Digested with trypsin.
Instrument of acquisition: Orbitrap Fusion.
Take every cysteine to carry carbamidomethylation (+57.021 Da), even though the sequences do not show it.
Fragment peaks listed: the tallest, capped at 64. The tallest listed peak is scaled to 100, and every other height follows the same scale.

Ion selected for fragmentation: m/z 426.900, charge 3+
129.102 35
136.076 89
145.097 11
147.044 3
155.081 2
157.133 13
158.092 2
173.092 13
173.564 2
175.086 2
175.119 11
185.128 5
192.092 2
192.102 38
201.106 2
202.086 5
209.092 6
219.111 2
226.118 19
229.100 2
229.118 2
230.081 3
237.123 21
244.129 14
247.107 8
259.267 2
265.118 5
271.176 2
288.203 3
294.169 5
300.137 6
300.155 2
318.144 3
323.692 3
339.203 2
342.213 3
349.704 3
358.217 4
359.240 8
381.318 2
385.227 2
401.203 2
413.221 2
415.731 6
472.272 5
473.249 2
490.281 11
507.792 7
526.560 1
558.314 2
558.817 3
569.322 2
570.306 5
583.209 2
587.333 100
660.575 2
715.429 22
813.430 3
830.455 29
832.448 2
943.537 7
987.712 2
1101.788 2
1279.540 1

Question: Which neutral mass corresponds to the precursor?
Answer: Subtract 1.00728 from the m/z and multiply the result by 3: 1277.678 Da.

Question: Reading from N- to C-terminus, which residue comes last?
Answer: Residue: arginine (R).

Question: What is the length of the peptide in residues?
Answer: The peptide has 11 residues.

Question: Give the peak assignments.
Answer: 175.119 y_1 +R, 288.203 y_2 +I, 359.240 y_3 +A, 490.281 y_4 +M, 587.333 y_5 +P, 294.169 y_5++, 715.429 y_6 +K, 358.217 y_6++, 830.455 y_7 +D, 415.731 y_7++, 943.537 y_8 +L, 472.272 y_8++, 507.792 y_9++ +A, 558.314 y_10++ +T, 265.118 b_2 +YT, 158.092 y_1-NH3, 271.176 y_2-NH3, 342.213 y_3-NH3, 473.249 y_4-NH3, 570.306 y_5-NH3, 349.704 y_6-NH3++, 813.430 y_7-NH3, 247.107 b_2-H2O, 318.144 b_3-H2O, 237.123 a_2, 145.097 int(TA-CO), 155.081 int(TA-H2O), 157.133 int(AL-CO), 173.092 int(TA), 185.128 int(AL), 201.106 int(PM-CO), 229.100 int(PM), 229.118 int(LD), 244.129 int(DK), 300.137 int(PMA), 300.155 int(ALD), 401.203 int(TALD), 413.221 int(PMAI), 136.076 imm(Y)

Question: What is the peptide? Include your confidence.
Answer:
1. YTALDKPMAIR - 0.99

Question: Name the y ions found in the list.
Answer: y1, y2, y3, y4, y5, y6, y7, y8, y9 and y10.

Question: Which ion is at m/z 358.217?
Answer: You are looking at y_6++ at m/z 358.217, which corresponds to the last 6 residues (KPMAIR), charge 2+.

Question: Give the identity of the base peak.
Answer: At m/z 587.333: y_5, corresponding to the last 5 residues (PMAIR), charge 1+.